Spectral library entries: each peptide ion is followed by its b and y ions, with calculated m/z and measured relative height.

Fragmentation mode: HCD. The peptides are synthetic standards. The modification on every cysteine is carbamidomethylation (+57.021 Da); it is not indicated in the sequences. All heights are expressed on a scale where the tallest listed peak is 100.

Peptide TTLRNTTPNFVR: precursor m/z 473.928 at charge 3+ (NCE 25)
175.119 1 y1
203.103 9 b2
274.187 2 y2
316.679 36 y5(2+)
344.193 6 b6(2+)
367.203 1 y6(2+)
394.717 3 b7(2+)
421.256 5 y3
472.288 1 b4
535.299 9 y4
552.799 3 y9(2+)
586.331 5 b5
609.341 23 y10(2+)
632.352 100 y5
659.865 8 y11(2+)
687.378 11 b6
733.399 2 y6
788.426 20 b7

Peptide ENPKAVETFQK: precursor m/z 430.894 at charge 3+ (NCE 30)
147.113 100 y1
244.093 14 b2
270.642 19 b5(2+)
275.171 19 y2
320.177 16 b6(2+)
341.146 20 b3
384.698 9 b7(2+)
422.240 31 y3
435.222 14 b8(2+)
469.241 16 b4
508.756 10 b9(2+)
523.287 45 y4
540.278 20 b5
652.330 71 y5
751.398 33 y6
822.436 28 y7
869.436 13 b8

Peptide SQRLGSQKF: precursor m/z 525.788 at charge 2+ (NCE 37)
166.086 11 y1
216.098 15 b2
271.656 1 b5(2+)
294.181 24 y2
315.172 2 b6(2+)
372.199 27 b3
379.201 1 b7(2+)
443.249 4 b8(2+)
482.272 1 y8(2+)
485.283 10 b4
509.272 2 y4
542.305 31 b5
566.293 3 y5
629.337 51 b6
679.377 2 y6
757.395 100 b7
835.478 6 y7
885.490 13 b8

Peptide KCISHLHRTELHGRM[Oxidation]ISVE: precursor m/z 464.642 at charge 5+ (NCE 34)
148.060 100 y1
247.129 7 y2
289.133 5 b2
313.658 4 b5(2+)
370.200 1 b6(2+)
402.217 2 b3
421.552 3 b10(3+)
447.245 2 y4
459.247 3 b11(3+)
489.249 2 b4
504.933 2 b12(3+)
516.780 3 b8(2+)
523.940 1 b13(3+)
529.277 3 y9(2+)
567.303 3 b9(2+)
575.974 3 b14(3+)
610.985 5 y15(3+)
624.986 6 b15(3+)
626.308 5 b5
631.825 7 b10(2+)
639.995 3 y16(3+)
644.322 1 y11(2+)
662.681 4 b16(3+)
677.690 1 y17(3+)
688.367 5 b11(2+)
691.691 6 b17(3+)

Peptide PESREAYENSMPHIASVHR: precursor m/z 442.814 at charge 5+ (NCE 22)
156.593 3 y2(2+)
175.119 4 y1
227.103 3 b2
249.643 1 y4(2+)
273.824 1 y7(3+)
285.161 1 y5(2+)
300.143 1 b5(2+)
306.175 16 y8(3+)
312.178 8 y2
335.661 2 b6(2+)
341.703 1 y6(2+)
378.866 1 y10(3+)
410.233 21 y7(2+)
411.246 2 y3
417.193 4 b7(2+)
458.759 100 y8(2+)
470.236 1 b4
481.714 12 b8(2+)
498.278 5 y4
510.221 3 b13(3+)
514.249 2 y13(3+)
524.279 6 y9(2+)
538.736 22 b9(2+)
547.916 1 b14(3+)
567.795 5 y10(2+)
569.315 9 y5
571.595 2 b15(3+)
582.252 38 b10(2+)
600.605 5 b16(3+)
624.817 6 y11(2+)
670.315 1 b6
682.399 9 y6
689.338 1 y12(2+)
833.379 1 b7
962.421 1 b8

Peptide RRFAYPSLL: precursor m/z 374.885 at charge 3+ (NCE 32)
132.102 86 y1
245.186 8 y2
266.161 18 b4(2+)
313.210 4 b2
347.693 81 b5(2+)
396.219 53 b6(2+)
439.735 100 b7(2+)
531.315 6 b4
694.378 23 b5
791.431 8 b6
878.463 9 b7

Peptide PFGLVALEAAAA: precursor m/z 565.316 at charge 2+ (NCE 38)
161.092 49 y2
245.128 13 b2
302.150 20 b3
415.234 45 b4
514.302 30 b5
585.340 100 b6
698.424 52 b7
827.466 50 b8
828.483 17 y9
898.503 15 b9

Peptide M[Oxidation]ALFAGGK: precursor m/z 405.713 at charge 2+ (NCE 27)
147.113 12 y1
204.134 13 y2
219.080 41 b2
240.134 9 y5(2+)
261.156 51 y3
296.676 5 y6(2+)
332.164 14 b3
332.193 51 y4
332.195 51 y7(2+)
479.261 100 y5
550.269 1 b5
592.345 71 y6
607.291 1 b6
663.382 30 y7

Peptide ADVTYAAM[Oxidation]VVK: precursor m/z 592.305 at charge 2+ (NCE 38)
147.113 46 y1
187.071 88 b2
246.181 51 y2
286.140 41 b3
345.250 34 y3
387.187 34 b4
492.285 31 y4
563.322 52 y5
634.359 100 y6
797.423 79 y7
898.470 65 y8
997.539 3 y9

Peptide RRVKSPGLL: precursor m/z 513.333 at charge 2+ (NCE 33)
132.102 12 y1
245.186 14 y2
270.690 5 b4(2+)
313.210 8 b2
391.243 38 b7(2+)
399.260 39 y4
412.278 6 b3
447.785 100 b8(2+)
486.292 8 y5
540.373 10 b4
614.387 6 y6
627.405 6 b5
781.479 9 b7
869.557 6 y8
894.563 5 b8

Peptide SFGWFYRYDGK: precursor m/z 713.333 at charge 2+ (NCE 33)
147.113 13 y1
204.134 72 y2
235.108 45 b2
292.129 34 b3
319.161 9 y3
474.732 7 y7(2+)
478.208 10 b4
482.225 9 y4
567.772 16 y8(2+)
596.283 41 y9(2+)
625.277 4 b5
638.326 16 y5
669.817 15 y10(2+)
801.389 50 y6
944.441 6 b7
948.457 100 y7
1107.505 2 b8
1134.537 20 y8
1191.558 81 y9
1222.532 35 b9
1279.553 5 b10
1338.627 1 y10